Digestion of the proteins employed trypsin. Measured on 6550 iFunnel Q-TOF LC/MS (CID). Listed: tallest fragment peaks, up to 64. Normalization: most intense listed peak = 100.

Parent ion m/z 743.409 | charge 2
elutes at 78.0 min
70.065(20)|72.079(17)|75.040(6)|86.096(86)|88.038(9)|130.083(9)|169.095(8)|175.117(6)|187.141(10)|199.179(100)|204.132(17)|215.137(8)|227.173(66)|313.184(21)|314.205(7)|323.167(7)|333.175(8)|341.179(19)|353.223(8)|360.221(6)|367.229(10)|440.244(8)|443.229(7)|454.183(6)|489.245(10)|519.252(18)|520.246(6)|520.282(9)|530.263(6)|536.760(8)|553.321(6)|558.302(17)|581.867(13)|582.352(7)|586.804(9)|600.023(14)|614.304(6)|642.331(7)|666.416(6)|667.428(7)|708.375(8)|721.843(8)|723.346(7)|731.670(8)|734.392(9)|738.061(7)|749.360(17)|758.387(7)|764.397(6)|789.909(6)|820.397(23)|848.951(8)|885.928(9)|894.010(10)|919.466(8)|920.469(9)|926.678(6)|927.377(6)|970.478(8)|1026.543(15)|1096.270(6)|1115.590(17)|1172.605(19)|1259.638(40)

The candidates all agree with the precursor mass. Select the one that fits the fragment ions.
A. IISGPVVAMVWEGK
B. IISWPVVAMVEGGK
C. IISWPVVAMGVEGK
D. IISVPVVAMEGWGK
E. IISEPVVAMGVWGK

Choice A, IISGPVVAMVWEGK. Matched b and y ions stand at 14 for A, 6 for B, 7 for C, 6 for D and 6 for E.

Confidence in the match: very strong, 99%
What each peak is: 199.179 (a2); 86.096 (Imm-L/I); 227.173 (b2); 1259.638 (y12); 820.397 (y7); 70.065 (Imm-P); 341.179 (internal SGPV); 1172.605 (y11); 519.252 (y4); 749.360 (y6); 1115.590 (y10); 558.302 (y10(2+)); 72.079 (Imm-V); 204.132 (y2); 367.229 (internal PVVA); 734.392 (precursor-H2O(2+)); 586.804 (y11(2+)); 130.083 (y1-NH3); 333.175 (y3); 919.466 (y8); 314.205 (b3); 666.416 (b7)